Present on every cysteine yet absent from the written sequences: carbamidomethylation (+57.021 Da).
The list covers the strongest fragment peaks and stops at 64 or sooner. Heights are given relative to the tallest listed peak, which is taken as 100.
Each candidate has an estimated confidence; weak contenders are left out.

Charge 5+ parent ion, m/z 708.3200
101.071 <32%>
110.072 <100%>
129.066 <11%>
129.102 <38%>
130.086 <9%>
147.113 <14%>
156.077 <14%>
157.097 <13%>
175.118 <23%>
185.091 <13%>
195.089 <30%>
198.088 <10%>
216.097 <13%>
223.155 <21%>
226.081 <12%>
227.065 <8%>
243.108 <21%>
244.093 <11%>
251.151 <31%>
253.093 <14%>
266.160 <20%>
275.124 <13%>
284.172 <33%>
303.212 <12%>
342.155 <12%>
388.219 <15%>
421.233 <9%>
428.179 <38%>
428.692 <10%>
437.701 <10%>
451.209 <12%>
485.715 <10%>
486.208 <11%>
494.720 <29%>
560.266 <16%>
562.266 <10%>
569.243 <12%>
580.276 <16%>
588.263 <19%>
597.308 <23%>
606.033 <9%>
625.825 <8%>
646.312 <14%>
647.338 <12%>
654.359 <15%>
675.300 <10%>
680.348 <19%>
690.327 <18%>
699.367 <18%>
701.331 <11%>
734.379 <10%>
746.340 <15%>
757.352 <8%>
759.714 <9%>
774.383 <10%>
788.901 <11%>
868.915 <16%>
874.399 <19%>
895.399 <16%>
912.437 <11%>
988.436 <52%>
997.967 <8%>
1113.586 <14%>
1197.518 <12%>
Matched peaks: imm(Q) at 101.071, imm(H) at 110.072, y1+ at 175.118, b3-NH3+ at 226.081, b3+ at 243.108, y2+ at 303.212, internal PSQD at 428.179, b9-H2O++ at 428.692, b9++ at 437.701, b5+ at 451.209, b10-H2O++ at 485.715, b10-NH3++ at 486.208, b10++ at 494.720, a6+ at 560.266, b6+ at 588.263, y5+ at 647.338, y12-H2O++ at 675.300, y6+ at 734.379, b8+ at 746.340, y16++ at 868.915, b9+ at 874.399, y17++ at 912.437, b10+ at 988.436, y19++ at 997.967, y10+ at 1197.518
First choice: GGQAHHGTQNPSQDQGNSPSGKGLSSQ[Deamidated]CSNTEKR, probability 65% / GGQAHHGTQNPSQDQGNSPSGKGLSSQCSN[Deamidated]TEKR, probability 15%

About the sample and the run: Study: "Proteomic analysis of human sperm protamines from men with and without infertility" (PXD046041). Organism(s): Homo sapiens. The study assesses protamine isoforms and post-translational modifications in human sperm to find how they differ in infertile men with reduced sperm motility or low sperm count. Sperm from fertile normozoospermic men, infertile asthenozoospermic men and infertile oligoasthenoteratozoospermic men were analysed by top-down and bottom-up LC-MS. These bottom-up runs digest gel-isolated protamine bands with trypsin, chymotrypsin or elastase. Conditions of this sample: material: sperm; extract: acid-extracted protamines, gel bands of protamine 1 and 2. Proteins were subjected to digestion with trypsin. Instrument used: Orbitrap Fusion Lumos.